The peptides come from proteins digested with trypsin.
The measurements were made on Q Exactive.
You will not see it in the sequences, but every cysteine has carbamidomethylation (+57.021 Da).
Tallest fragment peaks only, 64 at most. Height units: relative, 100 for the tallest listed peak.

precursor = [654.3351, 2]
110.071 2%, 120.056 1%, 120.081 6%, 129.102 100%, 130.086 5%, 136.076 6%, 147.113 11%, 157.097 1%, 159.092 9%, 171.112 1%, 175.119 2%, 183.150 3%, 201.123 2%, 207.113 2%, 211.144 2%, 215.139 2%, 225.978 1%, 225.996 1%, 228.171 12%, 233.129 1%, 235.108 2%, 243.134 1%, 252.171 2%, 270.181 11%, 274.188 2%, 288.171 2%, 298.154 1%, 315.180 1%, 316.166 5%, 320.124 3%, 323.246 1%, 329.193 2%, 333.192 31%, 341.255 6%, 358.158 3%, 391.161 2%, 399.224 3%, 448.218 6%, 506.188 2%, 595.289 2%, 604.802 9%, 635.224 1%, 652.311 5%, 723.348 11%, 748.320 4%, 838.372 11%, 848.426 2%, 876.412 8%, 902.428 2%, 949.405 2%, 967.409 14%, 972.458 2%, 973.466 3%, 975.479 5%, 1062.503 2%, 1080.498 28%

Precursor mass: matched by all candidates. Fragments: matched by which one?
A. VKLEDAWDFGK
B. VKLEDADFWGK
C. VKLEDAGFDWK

C = VKLEDAGFDWK. How many b and y ions match? 9 for A, 9 for B and 13 for C.

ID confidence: confident
Peaks accounted for:
147.113,y1
333.192,y2
448.218,y3
595.289,y4
652.311,y5
723.348,y6
838.372,y7
967.409,y8
1080.498,y9
604.802,y10++
228.171,b2
341.255,b3
975.479,b9
129.102,y1-H2O
130.086,y1-NH3
315.180,y2-H2O
316.166,y2-NH3
949.405,y8-H2O
211.144,b2-NH3
323.246,b3-H2O
215.139,LE-CO internal
243.134,LE internal
320.124,GFD internal
358.158,LED internal
391.161,DAGF internal
120.081,imm(F)
159.092,imm(W)